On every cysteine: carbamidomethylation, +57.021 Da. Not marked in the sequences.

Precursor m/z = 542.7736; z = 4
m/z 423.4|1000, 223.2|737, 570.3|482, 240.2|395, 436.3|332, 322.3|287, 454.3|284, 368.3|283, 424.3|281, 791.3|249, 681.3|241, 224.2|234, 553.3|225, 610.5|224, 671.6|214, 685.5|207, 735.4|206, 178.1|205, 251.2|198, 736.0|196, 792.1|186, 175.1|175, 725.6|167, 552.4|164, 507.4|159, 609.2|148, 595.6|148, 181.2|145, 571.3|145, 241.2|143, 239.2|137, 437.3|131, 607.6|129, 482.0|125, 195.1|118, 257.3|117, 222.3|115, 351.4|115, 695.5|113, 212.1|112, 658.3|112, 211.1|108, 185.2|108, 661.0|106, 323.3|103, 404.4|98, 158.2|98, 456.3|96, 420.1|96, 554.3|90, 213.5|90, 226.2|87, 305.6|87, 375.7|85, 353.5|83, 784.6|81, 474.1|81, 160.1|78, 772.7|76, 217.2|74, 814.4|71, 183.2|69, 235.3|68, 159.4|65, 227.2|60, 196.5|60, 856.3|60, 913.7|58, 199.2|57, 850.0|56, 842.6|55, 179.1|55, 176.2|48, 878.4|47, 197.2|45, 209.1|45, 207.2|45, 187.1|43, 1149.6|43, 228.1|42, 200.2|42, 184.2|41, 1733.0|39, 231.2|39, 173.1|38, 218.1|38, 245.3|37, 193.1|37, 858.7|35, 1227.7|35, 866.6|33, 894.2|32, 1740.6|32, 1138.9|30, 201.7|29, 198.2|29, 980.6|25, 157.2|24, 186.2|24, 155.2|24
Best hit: QQQSVQKERLEEDFTFR [99%]
Mods: none | Molecular formula: C93H146N28O32 | Monoisotopic mass: 2167.0658 Da | Intensity explained: 38% | Cleavages seen: 10 of 16 | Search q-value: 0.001 | Neutral mass: 2167.065 Da
Assignments: y1-H2O+ (157.2), y1-NH3+ (158.2), y1+ (175.1), b2-H2O+ (239.2), b2-NH3+ (240.2), b2+ (257.3), y2+ (322.3), b3-NH3+ (368.3), y3+ (423.4), y3+ iso1 (424.3), b4-H2O+ (454.3), y4-H2O+ (552.4), b5-H2O+ or y4-NH3+ (553.3), y4+ (570.3), y4+ iso1 (571.3), y14+++ (595.6), y10++ (671.6), y5+ (685.5), y11++ (735.4), y6+ (814.4)

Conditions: Sample species: Gallus gallus. For digestion, trypsin was used. Mass spectrometer: LTQ Orbitrap Velos. The fragment scans are low resolution (about ±0.5 m/z).